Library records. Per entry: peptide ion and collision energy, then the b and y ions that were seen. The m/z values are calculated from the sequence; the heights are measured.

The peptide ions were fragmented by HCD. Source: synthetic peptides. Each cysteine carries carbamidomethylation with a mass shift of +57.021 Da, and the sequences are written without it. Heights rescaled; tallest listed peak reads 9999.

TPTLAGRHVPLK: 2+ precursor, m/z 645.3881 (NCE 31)
[147.113,3798] (y1)
[199.108,1300] (b2)
[260.197,900] (y2)
[300.155,900] (b3)
[357.250,9999] (y3)
[413.239,400] (b4)
[417.733,900] (b8(2+))
[456.318,600] (y4)
[467.267,1999] (b9(2+))
[484.277,500] (b5)
[495.814,500] (y9(2+))
[515.793,1600] (b10(2+))
[546.338,1300] (y10(2+))
[572.335,2400] (b11(2+))
[594.864,2900] (y11(2+))
[697.399,400] (b7)
[806.500,1500] (y7)
[834.458,1500] (b8)
[877.537,2700] (y8)
[933.526,9701] (b9)
[990.621,1200] (y9)
[1091.668,1800] (y10)

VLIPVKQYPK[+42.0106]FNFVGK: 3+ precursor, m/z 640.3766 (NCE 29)
[147.113,600] (y1)
[204.134,1600] (y2)
[213.160,9999] (b2)
[303.203,600] (y3)
[326.244,800] (b3)
[450.271,300] (y4)
[489.774,1600] (y8(2+))
[564.314,700] (y5)
[635.335,200] (y10(2+))
[699.382,2800] (y11(2+))
[711.382,1300] (y6)
[748.917,600] (y12(2+))
[797.443,9101] (y13(2+))
[853.985,2900] (y14(2+))
[881.488,300] (y7)
[910.527,200] (y15(2+))
[941.582,200] (b8)
[978.541,3999] (y8)
[1141.604,1899] (y9)
[1269.663,1100] (y10)

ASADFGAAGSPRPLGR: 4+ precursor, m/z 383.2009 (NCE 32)
[159.076,2800] (b2)
[175.119,3701] (y1)
[232.140,500] (y2)
[299.693,500] (y5(2+))
[345.140,2199] (b4)
[348.219,1800] (y6(2+))
[391.735,400] (y7(2+))
[420.246,4699] (y8(2+))
[442.277,4099] (y4)
[455.764,9999] (y9(2+))
[491.283,3100] (y10(2+))
[492.209,500] (b5)
[519.794,4099] (y11(2+))
[549.230,700] (b6)
[593.328,1500] (y12(2+))
[650.841,800] (y13(2+))

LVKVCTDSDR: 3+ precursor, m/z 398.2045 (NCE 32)
[175.119,5297] (y1)
[213.160,800] (b2)
[290.146,600] (y2)
[377.178,6801] (y3)
[426.679,100] (y7(2+))
[440.323,300] (b4)
[490.727,7402] (y8(2+))
[492.205,3501] (y4)
[540.261,1899] (y9(2+))
[593.253,3501] (y5)
[753.283,9398] (y6)
[852.352,9999] (y7)
[980.447,200] (y8)

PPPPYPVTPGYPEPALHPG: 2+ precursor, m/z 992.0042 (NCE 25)
[173.092,800] (y2)
[195.113,900] (b2)
[310.151,3100] (y3)
[423.235,300] (y4)
[552.282,700] (b5)
[591.325,2099] (y6)
[716.367,100] (y14(2+))
[748.403,300] (b7)
[817.420,600] (y8)
[846.425,200] (y16(2+))
[849.451,900] (b8)
[894.951,8998] (y17(2+))
[905.962,9999] (b17(2+))
[943.478,3501] (y18(2+))
[954.488,300] (b18(2+))
[1134.558,600] (y11)
[1166.588,1500] (b11)
[1235.605,200] (y12)
[1392.683,1400] (b13)
[1431.727,400] (y14)
[1560.773,200] (b15)
[1673.857,1300] (b16)
[1691.843,200] (y16)
[1788.896,400] (y17)

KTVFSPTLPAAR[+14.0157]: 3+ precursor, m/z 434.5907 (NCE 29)
[189.135,700] (y1)
[214.634,3999] (y4(2+))
[260.172,400] (y2)
[271.176,100] (y5(2+))
[329.218,200] (b3)
[331.209,1800] (y3)
[381.213,200] (b7(2+))
[428.262,9999] (y4)
[476.287,400] (b4)
[541.346,700] (y5)
[563.319,1400] (b5)
[642.393,400] (y6)
[739.446,100] (y7)
[761.419,1700] (b7)
[874.503,300] (b8)

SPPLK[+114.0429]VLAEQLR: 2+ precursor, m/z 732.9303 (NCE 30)
[175.119,1300] (y1)
[185.092,2900] (b2)
[282.145,1400] (b3)
[395.229,1100] (b4)
[416.262,900] (y3)
[545.304,1200] (y4)
[592.362,400] (y9(2+))
[616.341,3100] (y5)
[637.367,1700] (b5)
[640.888,9198] (y10(2+))
[689.414,9999] (y11(2+))
[729.425,3798] (y6)
[736.435,1400] (b6)
[828.494,5000] (y7)
[849.519,1100] (b7)
[1070.632,3200] (y8)
[1183.716,1600] (y9)
[1280.769,8100] (y10)

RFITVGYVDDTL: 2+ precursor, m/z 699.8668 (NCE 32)
[132.102,1400] (y1)
[233.150,3501] (y2)
[304.177,300] (b2)
[337.703,500] (b6(2+))
[348.177,200] (y3)
[417.261,1400] (b3)
[419.235,500] (b7(2+))
[463.203,200] (y4)
[468.769,200] (b8(2+))
[518.309,1400] (b4)
[562.272,300] (y5)
[617.377,3798] (b5)
[634.320,800] (b11(2+))
[674.398,5400] (b6)
[837.462,9999] (b7)
[936.530,5297] (b8)
[1051.557,4099] (b9)
[1166.584,6298] (b10)
[1267.632,800] (b11)